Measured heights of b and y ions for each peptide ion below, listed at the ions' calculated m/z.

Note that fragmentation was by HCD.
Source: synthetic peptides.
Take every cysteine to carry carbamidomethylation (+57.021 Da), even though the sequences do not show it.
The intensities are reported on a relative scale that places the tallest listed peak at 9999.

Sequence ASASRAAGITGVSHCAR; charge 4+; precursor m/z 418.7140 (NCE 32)
159.08:2600 (b2)
175.12:1100 (y1)
246.16:800 (y2)
272.13:2500 (y4(2+))
315.64:3999 (y5(2+))
365.18:1000 (y6(2+))
393.22:400 (b9(2+))
393.69:2300 (y7(2+))
406.19:3401 (y3)
444.21:3100 (y8(2+))
473.25:300 (b5)
481.58:800 (y14(3+))
499.91:300 (b16(3+))
505.26:2500 (y15(3+))
529.26:300 (y10(2+))
534.27:2500 (y16(3+))
543.25:3999 (y4)
630.28:9999 (y5)
672.34:1000 (b8)
721.87:200 (y14(2+))
729.35:1300 (y6)
785.43:2500 (b9)
786.37:3999 (y7)
887.42:1899 (y8)

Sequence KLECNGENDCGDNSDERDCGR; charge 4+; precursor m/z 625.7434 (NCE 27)
242.19:500 (b2)
323.15:200 (b5(2+))
351.67:600 (b6(2+))
371.23:1200 (b3)
392.17:400 (y3)
396.67:1600 (y6(2+))
454.19:200 (y7(2+))
480.85:1000 (y12(3+))
497.70:600 (y8(2+))
519.19:400 (y13(3+))
530.72:800 (b9(2+))
531.26:600 (b4)
554.73:2500 (y9(2+))
557.20:400 (y14(3+))
612.24:2099 (y10(2+))
640.75:9999 (y11(2+))
645.30:400 (b5)
702.32:1000 (b6)
710.58:100 (y18(3+))
720.76:4899 (y12(2+))
778.28:3000 (y13(2+))
792.34:200 (y6)
831.37:1600 (b7)
835.30:3200 (y14(2+))
945.41:400 (b8)
1060.44:600 (b9)

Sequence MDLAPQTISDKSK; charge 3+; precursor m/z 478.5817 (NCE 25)
147.11:200 (y1)
234.14:200 (y2)
247.07:2600 (b2)
282.65:100 (y5(2+))
339.20:300 (y6(2+))
360.16:1100 (b3)
362.24:400 (y3)
389.72:200 (y7(2+))
431.20:800 (b4)
453.75:100 (y8(2+))
477.27:200 (y4)
502.27:9999 (y9(2+))
528.25:200 (b5)
537.79:3501 (y10(2+))
564.30:2500 (y5)
594.34:3200 (y11(2+))
651.85:6000 (y12(2+))
656.31:300 (b6)
677.38:900 (y6)
757.35:300 (b7)
778.43:1700 (y7)
906.49:200 (y8)
1003.54:1500 (y9)
1074.58:200 (y10)

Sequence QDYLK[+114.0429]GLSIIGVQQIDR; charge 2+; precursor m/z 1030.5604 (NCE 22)
175.12:1600 (y1)
244.09:400 (b2)
290.15:1700 (y2)
403.23:900 (y3)
407.16:1600 (b3)
520.24:1500 (b4)
531.29:1700 (y4)
659.35:4199 (y5)
758.42:800 (y6)
762.38:4499 (b5)
770.94:1800 (y13(2+))
815.44:9999 (y7)
819.40:800 (b6)
827.49:1000 (y14(2+))
909.02:2800 (y15(2+))
928.52:6298 (y8)
932.48:3300 (b7)
966.53:500 (y16(2+))
1019.52:1100 (b8)
1041.61:2400 (y9)
1128.64:6801 (y10)
1132.60:1999 (b9)
1241.72:1400 (y11)
1245.68:3200 (b10)
1298.74:8700 (y12)
1401.77:1200 (b12)
1540.88:1500 (y13)

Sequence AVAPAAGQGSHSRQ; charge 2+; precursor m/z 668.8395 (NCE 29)
171.11:1200 (b2)
242.15:700 (b3)
339.20:100 (b4)
390.21:300 (y3)
410.24:300 (b5)
428.70:100 (y8(2+))
464.22:400 (y9(2+))
481.28:300 (b6)
499.74:200 (y10(2+))
527.27:200 (y4)
548.27:9999 (y11(2+))
583.79:4699 (y12(2+))
595.80:200 (b13(2+))
614.30:100 (y5)
633.32:100 (y13(2+))
671.32:500 (y6)
799.38:300 (y7)
856.40:1100 (y8)
927.44:700 (y9)
947.47:100 (b11)
998.48:400 (y10)
1095.53:1800 (y11)
1166.57:400 (y12)

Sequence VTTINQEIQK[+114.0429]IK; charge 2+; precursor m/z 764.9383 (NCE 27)
147.11:1700 (y1)
201.12:1200 (b2)
260.20:1400 (y2)
302.17:1300 (b3)
415.26:700 (b4)
502.33:1800 (y3)
529.30:600 (b5)
557.81:1700 (y8(2+))
614.36:1100 (y9(2+))
630.39:2500 (y4)
635.34:100 (b10(2+))
657.36:500 (b6)
664.88:2500 (y10(2+))
715.40:1700 (y11(2+))
743.48:2700 (y5)
786.40:500 (b7)
872.52:3701 (y6)
899.48:300 (b8)
1000.58:3200 (y7)
1027.54:300 (b9)
1114.62:9999 (y8)
1227.71:1700 (y9)
1269.68:500 (b10)
1328.75:1400 (y10)
1382.76:600 (b11)

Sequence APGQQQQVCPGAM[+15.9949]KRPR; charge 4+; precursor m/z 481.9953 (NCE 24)
310.18:500 (y8(3+))
354.18:200 (b4)
363.52:500 (y9(3+))
416.23:300 (y7(2+))
464.76:9999 (y8(2+))
482.24:800 (b5)
544.78:4499 (y9(2+))
594.31:1300 (y10(2+))
610.29:500 (b6)
658.34:200 (y11(2+))
738.35:1500 (b7)
837.42:1200 (b8)

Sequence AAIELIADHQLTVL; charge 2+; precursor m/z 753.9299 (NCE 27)
132.10:1605 (y1)
143.08:1111 (b2)
231.17:9999 (y2)
256.17:4443 (b3)
332.22:1852 (y3)
385.21:8149 (b4)
445.30:247 (y4)
467.75:123 (b9(2+))
498.29:8520 (b5)
531.78:2715 (b10(2+))
588.32:2221 (b11(2+))
611.38:3950 (b6)
638.85:6420 (b12(2+))
682.41:1357 (b7)
688.38:494 (b13(2+))
710.42:617 (y6)
797.44:494 (b8)
825.45:987 (y7)
896.48:2346 (y8)
934.50:1235 (b9)
1009.57:2839 (y9)
1062.56:4692 (b10)
1122.65:1605 (y10)
1175.64:7035 (b11)
1251.69:1605 (y11)
1276.69:8149 (b12)
1364.78:123 (y12)
1375.76:741 (b13)

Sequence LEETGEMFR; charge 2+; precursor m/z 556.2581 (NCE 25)
175.12:400 (y1)
243.13:7797 (b2)
322.19:700 (y2)
370.67:300 (y6(2+))
372.18:1300 (b3)
435.19:200 (y7(2+))
453.23:1300 (y3)
473.22:500 (b4)
499.72:200 (y8(2+))
582.27:600 (y4)
639.29:3100 (y5)
740.34:4099 (y6)
869.38:9999 (y7)
998.42:1800 (y8)

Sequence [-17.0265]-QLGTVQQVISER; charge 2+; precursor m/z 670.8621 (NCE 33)
175.12:2400 (y1)
225.12:900 (b2)
282.14:300 (b3)
304.16:900 (y2)
383.19:5600 (b4)
391.19:7900 (y3)
430.24:200 (y7(2+))
482.26:1999 (b5)
504.28:5898 (y4)
603.35:3999 (y5)
610.32:400 (b6)
731.40:5898 (y6)
738.38:1100 (b7)
837.45:800 (b8)
859.46:9999 (y7)
958.53:2500 (y8)
1116.60:200 (y10)